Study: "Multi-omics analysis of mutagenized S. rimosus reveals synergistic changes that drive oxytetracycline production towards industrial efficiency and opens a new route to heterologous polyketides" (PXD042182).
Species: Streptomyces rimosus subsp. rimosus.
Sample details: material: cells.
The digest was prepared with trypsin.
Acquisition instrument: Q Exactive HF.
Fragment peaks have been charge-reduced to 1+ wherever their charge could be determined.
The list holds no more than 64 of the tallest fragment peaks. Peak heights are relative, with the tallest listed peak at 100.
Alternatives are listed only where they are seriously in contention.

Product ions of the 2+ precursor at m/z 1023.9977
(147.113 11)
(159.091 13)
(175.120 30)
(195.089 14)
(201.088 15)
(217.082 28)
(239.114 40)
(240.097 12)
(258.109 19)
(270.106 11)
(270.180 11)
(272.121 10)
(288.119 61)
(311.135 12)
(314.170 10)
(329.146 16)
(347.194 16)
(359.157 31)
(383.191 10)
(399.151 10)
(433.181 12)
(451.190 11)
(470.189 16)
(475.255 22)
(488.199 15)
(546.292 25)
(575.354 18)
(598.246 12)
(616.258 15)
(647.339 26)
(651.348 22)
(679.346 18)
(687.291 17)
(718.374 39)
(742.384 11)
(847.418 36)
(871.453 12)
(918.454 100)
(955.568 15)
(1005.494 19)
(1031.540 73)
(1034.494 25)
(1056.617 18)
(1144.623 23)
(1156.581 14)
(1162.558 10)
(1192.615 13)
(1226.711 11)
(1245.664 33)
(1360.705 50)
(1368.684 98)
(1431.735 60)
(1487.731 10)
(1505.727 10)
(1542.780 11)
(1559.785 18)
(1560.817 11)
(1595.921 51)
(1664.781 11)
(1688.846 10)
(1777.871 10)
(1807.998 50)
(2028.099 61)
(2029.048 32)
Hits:
  TDAAEQADTLIAEATAQAEK | 99%
Elemental formula: C84H139N23O36
Theoretical neutral mass: 2045.9753 Da
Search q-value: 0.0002
Organism: Streptomyces rimosus
Order taken from the database: T1-D2, A18-E19
Annotated peaks: y9 918.45, y10 1031.54, b3 288.12, y14 1431.74, y13 1360.71, y7 718.37, y8 847.42, y12 1245.66, b4 359.16, b2 217.08, y6 647.34, y5 546.29, y11 1144.62, y4 475.26, int. EQ 258.11, y15 1559.79, b7 687.29, y3 347.19, int. AEQ 329.15, b5-H2O 470.19, b5 488.20, b6 616.26, int. AE 201.09, int. AEQ-H2O 311.14, int. EQ-H2O 240.10, b6-H2O 598.25, b3-H2O 270.11, y15-NH3 1542.78, y1 147.11, y16 1688.85, int. IAE 314.17